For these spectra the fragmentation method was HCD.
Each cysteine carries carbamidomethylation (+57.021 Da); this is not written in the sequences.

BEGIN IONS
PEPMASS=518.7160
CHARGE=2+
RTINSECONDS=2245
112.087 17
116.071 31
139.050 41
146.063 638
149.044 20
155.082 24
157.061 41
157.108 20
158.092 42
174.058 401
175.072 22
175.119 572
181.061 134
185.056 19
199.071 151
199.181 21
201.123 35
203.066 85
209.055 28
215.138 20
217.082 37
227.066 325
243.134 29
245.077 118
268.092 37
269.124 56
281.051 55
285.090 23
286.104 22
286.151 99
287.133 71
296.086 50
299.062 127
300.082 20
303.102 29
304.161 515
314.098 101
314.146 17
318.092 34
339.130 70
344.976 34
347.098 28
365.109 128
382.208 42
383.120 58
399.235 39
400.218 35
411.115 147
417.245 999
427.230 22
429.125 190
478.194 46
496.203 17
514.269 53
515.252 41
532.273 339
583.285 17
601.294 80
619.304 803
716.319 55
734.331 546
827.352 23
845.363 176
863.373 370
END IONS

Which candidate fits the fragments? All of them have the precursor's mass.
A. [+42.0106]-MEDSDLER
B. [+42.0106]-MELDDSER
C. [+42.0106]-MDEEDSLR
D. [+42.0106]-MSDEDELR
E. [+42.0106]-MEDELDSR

A.

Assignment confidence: confident
Fragment assignments: 417.245 is y_3; 619.304 is y_5; 146.063 is a_1; 175.119 is y_1; 734.331 is y_6; 304.161 is y_2; 174.058 is b_1; 863.373 is y_7; 532.273 is y_4; 227.066 is internal ED-H2O; 845.363 is y_7-H2O; 245.077 is internal ED; 286.151 is y_2-H2O; 203.066 is internal DS; 601.294 is y_5-H2O; 287.133 is y_2-NH3; 716.319 is y_6-H2O; 158.092 is y_1-NH3; 399.235 is y_3-H2O; 217.082 is internal ED-CO; 400.218 is y_3-NH3; 318.092 is internal DSD; 243.134 is internal LE; 303.102 is b_2; 285.090 is b_2-H2O; 175.072 is internal DS-CO; 157.108 is y_1-H2O; 215.138 is internal LE-CO; 300.082 is internal DSD-H2O; 185.056 is internal DS-H2O; 112.087 is immonium R-NH3